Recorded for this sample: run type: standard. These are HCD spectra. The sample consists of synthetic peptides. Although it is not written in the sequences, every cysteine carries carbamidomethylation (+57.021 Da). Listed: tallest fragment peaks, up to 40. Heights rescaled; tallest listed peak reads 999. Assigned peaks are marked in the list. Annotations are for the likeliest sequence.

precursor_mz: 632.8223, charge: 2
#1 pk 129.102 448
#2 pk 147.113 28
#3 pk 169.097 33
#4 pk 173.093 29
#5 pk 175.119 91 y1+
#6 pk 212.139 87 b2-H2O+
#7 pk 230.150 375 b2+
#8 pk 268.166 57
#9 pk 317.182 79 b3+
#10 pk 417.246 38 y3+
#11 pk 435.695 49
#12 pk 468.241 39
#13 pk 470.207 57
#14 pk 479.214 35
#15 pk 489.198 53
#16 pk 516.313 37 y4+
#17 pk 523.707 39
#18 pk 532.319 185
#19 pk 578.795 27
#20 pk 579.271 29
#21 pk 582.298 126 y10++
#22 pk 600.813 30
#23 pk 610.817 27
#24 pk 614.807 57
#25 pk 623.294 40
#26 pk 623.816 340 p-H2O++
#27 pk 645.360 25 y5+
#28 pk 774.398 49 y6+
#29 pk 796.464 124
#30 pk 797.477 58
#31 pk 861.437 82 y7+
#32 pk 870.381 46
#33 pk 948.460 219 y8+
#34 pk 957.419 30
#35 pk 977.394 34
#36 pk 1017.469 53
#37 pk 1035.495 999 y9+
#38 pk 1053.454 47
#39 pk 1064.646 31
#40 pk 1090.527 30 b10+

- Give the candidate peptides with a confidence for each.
  TKSSSEEVLER
Reliability: firm